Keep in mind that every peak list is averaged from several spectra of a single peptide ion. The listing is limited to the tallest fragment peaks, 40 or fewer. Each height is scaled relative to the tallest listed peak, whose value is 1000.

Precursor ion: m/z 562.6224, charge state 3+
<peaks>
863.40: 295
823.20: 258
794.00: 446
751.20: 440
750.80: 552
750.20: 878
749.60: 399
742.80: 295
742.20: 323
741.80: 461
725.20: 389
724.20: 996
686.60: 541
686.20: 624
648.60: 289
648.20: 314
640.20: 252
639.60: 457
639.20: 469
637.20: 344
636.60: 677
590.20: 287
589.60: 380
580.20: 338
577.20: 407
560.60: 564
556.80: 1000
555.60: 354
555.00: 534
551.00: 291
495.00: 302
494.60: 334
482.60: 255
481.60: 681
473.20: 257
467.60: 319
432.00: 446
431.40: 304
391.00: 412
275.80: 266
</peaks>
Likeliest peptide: VSQVLHQAVM[Oxidation]SVDEK
How sure: 99%
Other contenders: none
Chemical formula: C71H120N20O25S | Calculated mass: 1684.8454 Da | Explained intensity: 49% | Backbone bonds with an ion: 10 of 14
Explained peaks:
- y(2)+, 275.80
- y(3)+, 391.00
- b(9)++, 481.60
- b(10)++, 555.60
- precursor-H2O+++, 556.80
- y(5)+, 577.20
- y(10)++, 580.20
- b(11)-NH3++ or b(11)-H2O++, 590.20
- y(11)++, 636.60
- b(12)++, 648.20
- y(12)++, 686.20
- y(6)+, 724.20
- y(6)+ M+1, 725.20
- y(13)++, 750.20
- y(14)++, 794.00
- y(7)+, 823.20
- b(8)+, 863.40

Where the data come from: The specimen is from Danio rerio. Fragmentation used: CID. Fragment masses are of low resolution, good to about 0.5 m/z.